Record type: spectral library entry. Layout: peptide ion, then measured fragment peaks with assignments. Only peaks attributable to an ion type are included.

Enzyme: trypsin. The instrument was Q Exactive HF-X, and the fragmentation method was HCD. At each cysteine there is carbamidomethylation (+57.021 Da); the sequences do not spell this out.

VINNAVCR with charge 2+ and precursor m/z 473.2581
pico 175.122 intens. 152 <y1>
pico 185.168 intens. 791 <a2>
pico 213.163 intens. 261 <b2>
pico 318.127 intens. 50 <y2-NH3>
pico 335.154 intens. 106 <y2>
pico 434.225 intens. 182 <y3>
pico 505.262 intens. 160 <y4>
pico 619.308 intens. 207 <y5>
pico 716.326 intens. 122 <y6-NH3>
pico 733.352 intens. 999 <y6>
pico 829.403 intens. 33 <y7-NH3>
pico 846.436 intens. 116 <y7>
Confidence in the match: high

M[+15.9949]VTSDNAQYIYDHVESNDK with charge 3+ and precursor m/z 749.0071
pico 129.104 intens. 138 <y1-H2O>
pico 136.078 intens. 238 <imm Y>
pico 147.115 intens. 159 <y1>
pico 219.119 intens. 999 <a2>
pico 247.115 intens. 343 <b2>
pico 284.165 intens. 131 <b3-CH4SO>
pico 592.269 intens. 150 <y5>
pico 828.395 intens. 125 <y7>
pico 943.428 intens. 110 <y8>
pico 949.432 intens. 130 <y16^2>
pico 999.948 intens. 257 <y17^2>
pico 1106.491 intens. 248 <y9>
pico 1219.577 intens. 121 <y10>
pico 1382.649 intens. 151 <y11>
Confidence in the match: high